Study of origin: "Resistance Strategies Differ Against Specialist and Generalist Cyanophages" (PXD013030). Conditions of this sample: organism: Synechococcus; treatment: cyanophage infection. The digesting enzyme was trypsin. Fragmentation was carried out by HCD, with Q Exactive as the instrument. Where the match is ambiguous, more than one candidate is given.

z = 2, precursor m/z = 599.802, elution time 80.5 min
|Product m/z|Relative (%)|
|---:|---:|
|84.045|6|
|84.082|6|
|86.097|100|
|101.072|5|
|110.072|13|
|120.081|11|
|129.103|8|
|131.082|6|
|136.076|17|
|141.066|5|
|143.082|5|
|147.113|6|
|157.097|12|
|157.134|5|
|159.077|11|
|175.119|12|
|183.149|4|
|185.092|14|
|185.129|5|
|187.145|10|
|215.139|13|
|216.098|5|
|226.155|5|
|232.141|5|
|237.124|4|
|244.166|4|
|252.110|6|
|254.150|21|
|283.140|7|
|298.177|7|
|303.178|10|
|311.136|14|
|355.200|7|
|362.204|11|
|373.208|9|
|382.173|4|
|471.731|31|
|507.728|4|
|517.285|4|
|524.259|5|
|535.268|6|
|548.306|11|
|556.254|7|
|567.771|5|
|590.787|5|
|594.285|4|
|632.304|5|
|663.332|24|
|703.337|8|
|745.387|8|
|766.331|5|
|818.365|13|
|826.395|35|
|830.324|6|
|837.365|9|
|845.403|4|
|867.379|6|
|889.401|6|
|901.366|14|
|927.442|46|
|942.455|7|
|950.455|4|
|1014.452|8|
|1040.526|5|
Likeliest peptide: GTITYDSVNTK
Posterior probability: 99%
Molecular formula: C51H83N13O20
Calculated mass: 1197.5877 Da
Explained intensity: 52%
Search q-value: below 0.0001
Residues whose order the peaks leave open: G1-T2, S7-V8, N9-T10
What each peak is:
84.082: Imm-K-NH3
86.097: Imm-L/I
129.103: y1-H2O+
131.082: a2+
136.076: Imm-Y
141.066: b2-H2O+
147.113: y1+
159.077: b2+
187.145: int(TI-CO)
215.139: int(TI)
216.098: int(NT)
244.166: a3+
254.150: b3-H2O+
355.200: b4-H2O+
362.204: y3+
373.208: b4+
548.306: y5+
663.332: y6+
826.395: y7+
927.442: y8+
1040.526: y9+